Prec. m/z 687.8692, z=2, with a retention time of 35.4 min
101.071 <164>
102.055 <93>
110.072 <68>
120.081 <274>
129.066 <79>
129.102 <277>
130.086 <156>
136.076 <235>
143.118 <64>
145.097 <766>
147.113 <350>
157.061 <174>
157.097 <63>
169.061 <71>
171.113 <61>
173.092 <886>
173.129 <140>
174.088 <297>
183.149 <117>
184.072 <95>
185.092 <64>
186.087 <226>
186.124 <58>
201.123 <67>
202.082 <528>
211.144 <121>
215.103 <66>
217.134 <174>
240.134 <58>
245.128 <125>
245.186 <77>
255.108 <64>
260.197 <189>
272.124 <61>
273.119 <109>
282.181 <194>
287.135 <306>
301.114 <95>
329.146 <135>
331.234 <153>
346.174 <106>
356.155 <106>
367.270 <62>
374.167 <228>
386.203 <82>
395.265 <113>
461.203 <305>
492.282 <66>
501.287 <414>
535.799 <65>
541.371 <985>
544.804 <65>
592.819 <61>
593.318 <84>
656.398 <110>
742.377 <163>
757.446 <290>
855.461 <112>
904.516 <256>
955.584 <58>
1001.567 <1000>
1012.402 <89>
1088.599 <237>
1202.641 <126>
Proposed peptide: TANSPFTDPLAIK
Match confidence: 99%
Modifications: none
Chemical formula: C62H99N15O20
Calculated mass: 1373.7191 Da
Matched intensity: 81%
Backbone bonds with an ion: 10 of 12
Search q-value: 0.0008
Source protein: Alcohol dehydrogenase, class IV (SAMN05660923_02423, A0A1H3C944)
Neutral mass: 1373.724 Da
Cleavage: one end was not made by the enzyme
Peak annotations:
147.113: y1+
260.197: y2+
331.234: y3+
541.371: y5+
656.398: y6+
757.446: y7+
904.516: y8+
1001.567: y9+
501.287: y9++
1088.599: y10+
544.804: y10++
1202.641: y11+
173.092: b2+
287.135: b3+
374.167: b4+
129.102: y1-H2O+
130.086: y1-NH3+
492.282: y9-H2O++
535.799: y10-H2O++
592.819: y11-H2O++
356.155: b4-H2O+
145.097: a2+
346.174: a4+
157.097: int. SP-CO
174.088: int. NS-CO
183.149: int. PL-CO
184.072: int. NS-H2O
185.092: int. SP
186.087: int. AN
202.082: int. NS
211.144: int. PL
217.134: int. PF-CO
245.128: int. PF
255.108: int. ANS-H2O
273.119: int. ANS
282.181: int. PLA
395.265: int. PLAI
461.203: int. PFTD
120.081: imm(F)
593.318: y11-H2O++ iso1

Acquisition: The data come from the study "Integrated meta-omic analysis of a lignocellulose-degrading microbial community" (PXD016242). The sample: organism: SEM1b microbial consortium (Ruminiclostridium thermocellum, Coprothermobacter proteolyticus, Methanothermobacter thermautotrophicus and others); material: cells from culture; medium: spruce cellulose medium; time: 38 h. The sample was digested using trypsin. Instrument: Q Exactive; fragmentation: HCD.